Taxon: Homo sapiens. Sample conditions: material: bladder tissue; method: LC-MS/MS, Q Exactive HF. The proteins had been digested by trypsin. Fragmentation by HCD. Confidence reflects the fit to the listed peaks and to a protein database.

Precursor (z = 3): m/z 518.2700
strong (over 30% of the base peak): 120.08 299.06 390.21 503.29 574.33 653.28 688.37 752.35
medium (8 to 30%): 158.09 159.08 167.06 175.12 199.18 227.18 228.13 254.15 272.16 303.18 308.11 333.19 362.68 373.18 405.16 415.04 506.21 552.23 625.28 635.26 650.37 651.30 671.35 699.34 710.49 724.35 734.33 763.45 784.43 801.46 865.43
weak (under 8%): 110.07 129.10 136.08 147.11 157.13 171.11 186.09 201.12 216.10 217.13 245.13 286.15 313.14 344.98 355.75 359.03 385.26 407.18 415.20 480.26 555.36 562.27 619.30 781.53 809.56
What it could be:
- TPFC[Carbamidomethyl]FVINALSQR, probability 99%
Modifications: carbamidomethylation on C4; Formula: C70H109N19O19S; Calculated monoisotopic mass: 1551.7868 Da; Precursor mass error: +0.9 ppm; Intensity explained: 72%; Bond coverage: 9 of 12; Measured neutral mass: 1551.788 Da; Order not shown by the fragments: T1-C4
Peak assignments: 120.08 -> immonium F, 158.09 -> y1-NH3, 171.11 -> a2, 175.12 -> y1, 186.09 -> int(NA), 201.12 -> int(LS), 216.10 -> int(SQ), 217.13 -> int(PF-CO), 228.13 -> int(IN), 245.13 -> int(PF), 254.15 -> int(ALS-H2O), 272.16 -> int(ALS), 286.15 -> y2-NH3, 303.18 -> y2, 308.11 -> int(FC[Carbamidomethyl]), 373.18 -> y3-NH3, 390.21 -> y3, 405.16 -> int(PFC[Carbamidomethyl]), 407.18 -> int(C[Carbamidomethyl]FV), 503.29 -> y4, 506.21 -> b4, 552.23 -> int(PFC[Carbamidomethyl]F), 574.33 -> y5, 625.28 -> a5, 635.26 -> b5-H2O, 651.30 -> int(PFC[Carbamidomethyl]FV), 653.28 -> b5, 671.35 -> y6-NH3, 688.37 -> y6, 724.35 -> a6, 734.33 -> b6-H2O, 752.35 -> b6, 784.43 -> y7-NH3, 801.46 -> y7, 865.43 -> b7